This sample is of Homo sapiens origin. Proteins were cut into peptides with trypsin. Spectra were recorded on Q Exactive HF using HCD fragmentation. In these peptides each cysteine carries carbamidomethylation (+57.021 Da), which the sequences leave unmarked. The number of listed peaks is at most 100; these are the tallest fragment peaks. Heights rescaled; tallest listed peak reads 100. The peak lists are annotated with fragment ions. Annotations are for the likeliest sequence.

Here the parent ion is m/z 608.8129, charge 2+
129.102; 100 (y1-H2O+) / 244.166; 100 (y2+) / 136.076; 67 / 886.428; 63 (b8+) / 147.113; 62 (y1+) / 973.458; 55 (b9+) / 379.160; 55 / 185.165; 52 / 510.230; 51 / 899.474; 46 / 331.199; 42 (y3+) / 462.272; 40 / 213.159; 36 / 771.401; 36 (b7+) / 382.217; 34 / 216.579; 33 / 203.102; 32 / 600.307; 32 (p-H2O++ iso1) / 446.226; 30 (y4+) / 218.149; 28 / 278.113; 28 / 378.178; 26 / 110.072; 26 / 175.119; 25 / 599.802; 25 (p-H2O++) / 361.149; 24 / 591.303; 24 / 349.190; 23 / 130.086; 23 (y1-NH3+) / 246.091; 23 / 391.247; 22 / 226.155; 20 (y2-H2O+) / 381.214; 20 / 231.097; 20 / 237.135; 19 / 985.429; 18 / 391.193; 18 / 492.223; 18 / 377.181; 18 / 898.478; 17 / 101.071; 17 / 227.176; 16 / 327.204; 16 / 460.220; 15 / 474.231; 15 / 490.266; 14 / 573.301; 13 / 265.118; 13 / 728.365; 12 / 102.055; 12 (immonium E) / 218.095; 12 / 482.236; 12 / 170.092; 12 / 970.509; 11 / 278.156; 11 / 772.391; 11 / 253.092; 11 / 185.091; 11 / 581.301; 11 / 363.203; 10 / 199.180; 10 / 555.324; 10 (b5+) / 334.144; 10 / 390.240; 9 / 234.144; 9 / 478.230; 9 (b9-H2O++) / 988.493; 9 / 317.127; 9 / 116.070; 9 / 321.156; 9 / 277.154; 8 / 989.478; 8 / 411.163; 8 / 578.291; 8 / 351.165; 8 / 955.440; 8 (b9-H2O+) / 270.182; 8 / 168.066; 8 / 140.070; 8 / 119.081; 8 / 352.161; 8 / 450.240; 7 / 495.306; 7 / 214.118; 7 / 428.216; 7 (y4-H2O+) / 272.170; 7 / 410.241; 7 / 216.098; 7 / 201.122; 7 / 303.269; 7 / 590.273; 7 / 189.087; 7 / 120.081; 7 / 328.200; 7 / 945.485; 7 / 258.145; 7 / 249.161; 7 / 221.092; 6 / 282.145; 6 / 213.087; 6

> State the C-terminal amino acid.
Residue: lysine (K).

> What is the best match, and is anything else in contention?
RGLEVTDDSPK
ID confidence: 99%

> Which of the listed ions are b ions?
b5, b7, b8 and b9.

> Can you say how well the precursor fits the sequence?
The mass error is +1.4 ppm, as the calculated m/z is 608.8120.